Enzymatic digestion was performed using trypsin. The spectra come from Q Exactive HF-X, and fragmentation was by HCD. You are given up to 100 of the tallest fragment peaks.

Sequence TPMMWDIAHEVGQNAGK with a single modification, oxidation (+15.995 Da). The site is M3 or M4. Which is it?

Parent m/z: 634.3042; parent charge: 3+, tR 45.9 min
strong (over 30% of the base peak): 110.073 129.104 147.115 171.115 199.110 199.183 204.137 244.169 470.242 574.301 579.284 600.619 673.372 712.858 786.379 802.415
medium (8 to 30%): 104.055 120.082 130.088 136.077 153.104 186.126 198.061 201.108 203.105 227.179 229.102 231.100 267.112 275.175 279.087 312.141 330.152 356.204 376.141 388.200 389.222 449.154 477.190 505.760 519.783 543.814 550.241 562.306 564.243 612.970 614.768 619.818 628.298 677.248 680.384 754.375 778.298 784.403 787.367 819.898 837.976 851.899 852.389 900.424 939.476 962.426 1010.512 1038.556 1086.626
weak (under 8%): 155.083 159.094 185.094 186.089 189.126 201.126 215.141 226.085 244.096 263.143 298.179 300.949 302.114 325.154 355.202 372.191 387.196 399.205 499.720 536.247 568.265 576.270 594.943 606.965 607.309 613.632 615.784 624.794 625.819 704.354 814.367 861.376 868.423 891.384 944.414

Judged by b3 at 330.152 and y14++ at 786.379, the fit is to M4 and not to M3. Result: site M4, TPMM[Oxidation]WDIAHEVGQNAGK.

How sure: 99%
Ion assignments: y1 at 147.115 | y2 at 204.137 | y3 at 275.175 | y4 at 389.222 | y6 at 574.301 | y7 at 673.372 | y8 at 802.415 | y9 at 939.476 | y9++ at 470.242 | y10 at 1010.512 | y10++ at 505.760 | y11++ at 562.306 | y12++ at 619.818 | y13++ at 712.858 | y14++ at 786.379 | y15++ at 851.899 | y15+++ at 568.265 | y16++ at 900.424 | y16+++ at 600.619 | b2 at 199.110 | b3 at 330.152 | b4 at 477.190 | b6 at 778.298 | b7 at 891.384 | b8 at 962.426 | b9++ at 550.241 | b10++ at 614.768 | y1-H2O at 129.104 | y1-NH3 at 130.088 | y2-H2O at 186.126 | y4-NH3 at 372.191 | y8-H2O at 784.403 | y14-CH4SO++ at 754.375 | y15-CH4SO++ at 819.898 | y16-CH4SO++ at 868.423 | b3-H2O at 312.141 | b8-H2O at 944.414 | a2 at 171.115 | precursor-CH4SO+++ at 612.970 | precursor-H2O+++ at 628.298 | internal GQ at 186.089 | internal PM-CO at 201.108 | internal PM at 229.102 | internal HE at 267.112 | internal MM[Oxidation] at 279.087 | internal PMM[Oxidation] at 376.141 | internal VGQN at 399.205 | internal M[Oxidation]WD at 449.154 | internal PMM[Oxidation]WD at 677.248 | Imm-M at 104.055 | Imm-H at 110.073 | Imm-W at 159.094